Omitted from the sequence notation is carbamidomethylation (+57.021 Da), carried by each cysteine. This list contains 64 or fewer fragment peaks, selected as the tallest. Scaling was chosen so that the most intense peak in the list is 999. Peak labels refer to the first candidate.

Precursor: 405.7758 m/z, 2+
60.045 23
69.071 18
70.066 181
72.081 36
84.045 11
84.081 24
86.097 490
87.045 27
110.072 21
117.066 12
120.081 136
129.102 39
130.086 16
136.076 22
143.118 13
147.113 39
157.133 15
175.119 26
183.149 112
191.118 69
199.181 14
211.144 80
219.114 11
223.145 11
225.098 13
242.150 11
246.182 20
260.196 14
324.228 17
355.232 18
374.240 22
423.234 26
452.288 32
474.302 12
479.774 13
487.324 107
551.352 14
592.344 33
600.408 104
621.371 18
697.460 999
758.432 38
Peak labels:
70.066  imm P
72.081  imm V
84.045  imm Q-NH3
84.081  imm K-NH3
86.097  imm L/I
129.102  y1-H2O+
130.086  y1-NH3+
147.113  y1+
183.149  a2+
211.144  b2+
242.150  int LQ
246.182  y2+
324.228  b3+
355.232  int LLQ
374.240  y3+
452.288  int PLLQ
487.324  y4+
551.352  int PLLQV
600.408  y5+
697.460  y6+
Sequence: IPLLQVK 50%; or LPIIQVK 50%

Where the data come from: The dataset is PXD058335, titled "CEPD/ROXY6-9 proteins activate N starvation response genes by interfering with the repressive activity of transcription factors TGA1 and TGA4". In terms of species, the sample is from Arabidopsis thaliana. Experimental condition: strain: Col-0; material: root; treatment: biotin 150 µM, 1 h; extract: streptavidin pull-down of biotinylated proteins. Proteins were digested with trypsin. The measurements were made on Q Exactive HF. Fragment peaks have been charge-reduced to 1+ wherever their charge could be determined.